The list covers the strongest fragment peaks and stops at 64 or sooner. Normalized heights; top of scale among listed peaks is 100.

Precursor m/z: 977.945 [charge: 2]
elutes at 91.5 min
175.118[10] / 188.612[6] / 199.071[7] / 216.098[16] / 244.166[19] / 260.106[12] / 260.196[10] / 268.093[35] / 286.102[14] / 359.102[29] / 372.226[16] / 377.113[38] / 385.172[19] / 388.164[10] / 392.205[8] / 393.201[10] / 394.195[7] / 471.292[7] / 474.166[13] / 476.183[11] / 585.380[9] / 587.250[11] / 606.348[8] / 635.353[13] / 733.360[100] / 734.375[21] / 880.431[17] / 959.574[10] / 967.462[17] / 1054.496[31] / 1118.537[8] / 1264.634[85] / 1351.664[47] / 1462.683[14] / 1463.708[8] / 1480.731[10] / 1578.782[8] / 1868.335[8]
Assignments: 260.196 y2 +LK, 733.360 y6, 880.431 y7 +F, 967.462 y8 +S, 1054.496 y9 +S, 1264.634 y11 +PI, 1351.664 y12 +S, 1578.782 y14 +VQ, 377.113 b3 +DTC[Carbamidomethyl], 476.183 b4 +V, 1462.683 y13-NH3, 199.071 b2-H2O, 359.102 b3-H2O, 216.098 int(QS), 260.106 int(C[Carbamidomethyl]V), 474.166 int(PC[Carbamidomethyl]TD), 587.250 int(PC[Carbamidomethyl]TDL)
ID: DTC[Carbamidomethyl]VQSPISSFPC[Carbamidomethyl]TDLK
Est. probability: 0.99
Modifications: carbamidomethylation on C3 and carbamidomethylation on C13 | Molecular formula: C82H131N21O30S2 | Monoisotopic mass: 1953.8812 Da | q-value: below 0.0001 | Source protein: Beta/gamma crystallin domain-containing protein 1 (CRYBG1, Q9Y4K1) | Location: 887-903 | Organism: Homo sapiens | Order taken from the database: D1-C3, P7-I8, P12-D15, L16-K17

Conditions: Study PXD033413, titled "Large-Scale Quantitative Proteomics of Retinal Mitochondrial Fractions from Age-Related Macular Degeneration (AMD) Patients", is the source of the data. Biological source: Homo sapiens. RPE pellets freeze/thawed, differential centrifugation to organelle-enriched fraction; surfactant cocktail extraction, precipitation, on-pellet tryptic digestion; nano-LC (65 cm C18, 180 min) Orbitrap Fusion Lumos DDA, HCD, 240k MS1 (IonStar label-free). Sample conditions: material: retinal pigment epithelium, organelle-enriched fraction; clinical group: early AMD (Minnesota Grading System stage 2). Digest: trypsin. Run on Orbitrap Fusion Lumos.